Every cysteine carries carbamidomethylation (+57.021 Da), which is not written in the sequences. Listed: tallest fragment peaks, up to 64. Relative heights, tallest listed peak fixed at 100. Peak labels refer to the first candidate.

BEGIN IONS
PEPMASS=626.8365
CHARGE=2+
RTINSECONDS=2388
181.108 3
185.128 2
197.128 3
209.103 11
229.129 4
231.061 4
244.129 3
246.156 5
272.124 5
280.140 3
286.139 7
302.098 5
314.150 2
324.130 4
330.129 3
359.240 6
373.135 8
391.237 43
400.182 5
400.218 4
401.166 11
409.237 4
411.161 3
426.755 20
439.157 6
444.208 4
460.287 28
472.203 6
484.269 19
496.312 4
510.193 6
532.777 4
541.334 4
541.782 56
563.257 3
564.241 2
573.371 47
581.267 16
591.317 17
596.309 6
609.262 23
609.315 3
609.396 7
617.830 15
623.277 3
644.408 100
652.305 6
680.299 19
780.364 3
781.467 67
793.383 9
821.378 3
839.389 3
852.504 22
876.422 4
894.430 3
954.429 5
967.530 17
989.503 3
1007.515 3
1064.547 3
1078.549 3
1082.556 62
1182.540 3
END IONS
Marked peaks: 181.108 = int. AH-CO, 185.128 = int. AI, 209.103 = int. AH, 229.129 = y2-NH3, 231.061 = int. DD, 246.156 = y2, 280.140 = int. AHA, 286.139 = b3, 302.098 = int. DDA, 324.130 = int. DAH, 330.129 = int. VDD, 359.240 = y3, 391.237 = y7^2+, 401.166 = b4, 426.755 = y8^2+, 439.157 = int. DDAH, 444.208 = a5, 460.287 = y4, 472.203 = b5, 484.269 = y9^2+, 532.777 = y10-H2O^2+, 541.782 = y10^2+, 573.371 = y5, 581.267 = a6, 591.317 = y11^2+, 609.262 = b6, 617.830 = prec-H2O^2+, 644.408 = y6, 652.305 = a7, 680.299 = b7, 781.467 = y7, 793.383 = b8, 852.504 = y8, 876.422 = b9-H2O, 894.430 = b9, 967.530 = y9, 989.503 = b10-H2O, 1007.515 = b10, 1064.547 = y10-H2O, 1078.549 = b11, 1082.556 = y10
First choice: AVDDAHAITLAR, 0.99
Modified residues: none
Cleavages seen: 11 of 11
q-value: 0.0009
Taxon: Chaetomium thermophilum
Precursor neutral mass: 1251.658 Da
Cleavage: one end was not made by the enzyme
Order not shown by the fragments: none

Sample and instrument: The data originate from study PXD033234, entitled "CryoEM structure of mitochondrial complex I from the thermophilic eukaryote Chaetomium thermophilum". In terms of species, the sample is from Thermochaetoides thermophila. Purified complex I reduced with TCEP, alkylated with IAA, digested on S-Trap, C18 desalted; nanoLC on 50 cm C18 column, 45 min gradient, Orbitrap Fusion Lumos data-dependent HCD. Sample details: material: purified mitochondrial complex I. Protease used: trypsin. Acquired on Orbitrap Fusion Lumos with HCD.